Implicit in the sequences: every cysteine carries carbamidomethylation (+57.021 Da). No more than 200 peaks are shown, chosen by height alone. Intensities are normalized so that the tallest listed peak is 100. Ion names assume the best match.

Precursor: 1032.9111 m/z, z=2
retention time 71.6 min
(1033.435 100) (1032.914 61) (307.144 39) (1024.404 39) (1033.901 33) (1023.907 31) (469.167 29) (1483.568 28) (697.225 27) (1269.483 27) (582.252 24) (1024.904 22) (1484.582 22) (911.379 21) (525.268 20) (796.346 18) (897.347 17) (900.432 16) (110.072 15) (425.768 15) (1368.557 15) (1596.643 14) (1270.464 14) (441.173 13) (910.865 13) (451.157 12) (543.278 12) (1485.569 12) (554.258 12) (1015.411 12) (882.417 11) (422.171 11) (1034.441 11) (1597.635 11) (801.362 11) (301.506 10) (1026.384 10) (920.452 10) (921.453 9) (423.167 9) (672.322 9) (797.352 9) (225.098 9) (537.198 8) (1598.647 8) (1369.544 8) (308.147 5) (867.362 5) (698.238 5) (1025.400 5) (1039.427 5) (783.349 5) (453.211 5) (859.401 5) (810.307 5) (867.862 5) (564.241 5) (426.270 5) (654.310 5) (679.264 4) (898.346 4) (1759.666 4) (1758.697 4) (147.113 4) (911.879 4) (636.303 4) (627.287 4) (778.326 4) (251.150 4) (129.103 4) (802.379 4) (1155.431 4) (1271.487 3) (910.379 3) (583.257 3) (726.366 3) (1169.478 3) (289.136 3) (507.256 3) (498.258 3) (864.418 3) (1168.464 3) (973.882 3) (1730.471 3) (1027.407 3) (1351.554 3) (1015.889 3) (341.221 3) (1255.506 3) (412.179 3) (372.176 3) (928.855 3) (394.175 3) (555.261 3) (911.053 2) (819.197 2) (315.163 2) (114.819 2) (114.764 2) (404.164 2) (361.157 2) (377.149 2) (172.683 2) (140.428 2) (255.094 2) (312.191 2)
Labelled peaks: 1032.914: prec^2, 307.144: y2, 1024.404: prec-18^2 M+1, 1023.907: prec-18^2, 469.167: b4, 1483.568: y12, 697.225: y5, 1269.483: y10, 582.252: b5, 1024.904: prec-18^2 M+2, 1484.582: y12 M+1, 796.346: b7, 897.347: y7, 110.072: H immonium, 1368.557: y11, 1596.643: y13, 441.173: a4, 910.865: y15^2, 451.157: b4-18, 554.258: a5, 422.171: y3, 1597.635: y13 M+1, 1026.384: y8, 797.352: b7 M+1, 225.098: internal SH, 537.198: y4, 1598.647: y13 M+2, 308.147: y2 M+1, 867.362: y14^2, 1025.400: prec-18^2 M+3, 1039.427: b9, 453.211: internal DSHL, 810.307: y6, 867.862: y14^2 M+1, 564.241: b5-18, 679.264: b6-18, 898.346: y7 M+1, 1758.697: b15, 147.113: y1, 778.326: b7-18, 251.150: internal HL, 129.103: y1-18, 1155.431: y9, 910.379: b8, 583.257: b5 M+1, 1168.464: b10, 1351.554: b12-17, 1255.506: b11, 555.261: a5 M+1, 404.164: y3-18
Rank 1: EDSHLDVNEESICDDCK (almost certain)
Modifications: only the fixed ones; Molecular formula: C80H125N23O37S2; Calculated mass: 2063.8048 Da; Matched intensity: 58%; Backbone bonds with an ion: 15 of 16; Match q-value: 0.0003; Species: Gallus gallus; Order not fixed by the main ion series: E1-D2

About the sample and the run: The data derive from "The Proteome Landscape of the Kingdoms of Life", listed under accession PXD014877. Recorded for this sample: organism: Gallus gallus; fraction: high-pH fraction 7. The peptides result from digestion with trypsin. Spectra were recorded on Q Exactive using HCD fragmentation.